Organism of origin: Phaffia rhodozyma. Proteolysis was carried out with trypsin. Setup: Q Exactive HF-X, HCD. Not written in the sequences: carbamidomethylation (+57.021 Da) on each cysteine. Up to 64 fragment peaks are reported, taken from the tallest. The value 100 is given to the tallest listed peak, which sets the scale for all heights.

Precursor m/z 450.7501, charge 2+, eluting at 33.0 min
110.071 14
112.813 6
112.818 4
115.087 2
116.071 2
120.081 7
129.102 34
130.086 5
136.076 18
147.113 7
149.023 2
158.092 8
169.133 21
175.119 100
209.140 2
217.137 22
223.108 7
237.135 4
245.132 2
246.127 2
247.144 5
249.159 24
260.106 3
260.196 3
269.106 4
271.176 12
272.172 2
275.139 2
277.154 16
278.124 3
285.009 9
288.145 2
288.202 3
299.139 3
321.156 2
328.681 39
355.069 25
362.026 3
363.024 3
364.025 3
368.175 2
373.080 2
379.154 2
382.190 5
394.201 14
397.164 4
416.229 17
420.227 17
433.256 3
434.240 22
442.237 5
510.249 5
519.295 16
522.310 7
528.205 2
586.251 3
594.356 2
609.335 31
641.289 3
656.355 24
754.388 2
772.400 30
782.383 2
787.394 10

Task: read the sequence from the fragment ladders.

Precursor m/z 450.7501 at 2+ works out to 899.486 Da neutral mass.

y series, read from the C-terminus, starting from water plus a proton (19.018):
y1 175.119: +156.101 = R
y2 288.202: +113.083 = L/I
y4 522.310: +234.108 = a gap that may be A + Y, or F + S, or H + P (this step gives no order)
y5 609.335: +87.025 = S
y6 772.400: +163.065 = Y
How far from the last y ion to MH+? 128.09 = K

That gives KYS[234.108 Da]LR; these steps do not settle the rest. L = Leu or Ile.

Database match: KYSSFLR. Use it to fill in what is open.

The gap of 234.108 is SF, calculated 234.100.
Whole peptide: calculated 899.487 Da, measured 899.486.

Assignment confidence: confident
Interpreted peaks: 175.12 -> y_1 | 609.34 -> y_5 | 772.40 -> y_6 | 136.08 -> imm. Y | 271.18 -> y_2-NH3 | 158.09 -> y_1-NH3 | 120.08 -> imm. F | 522.31 -> y_4 | 442.24 -> precursor-NH3 2+ | 288.20 -> y_2 | 754.39 -> y_6-H2O | 275.14 -> b_2-NH3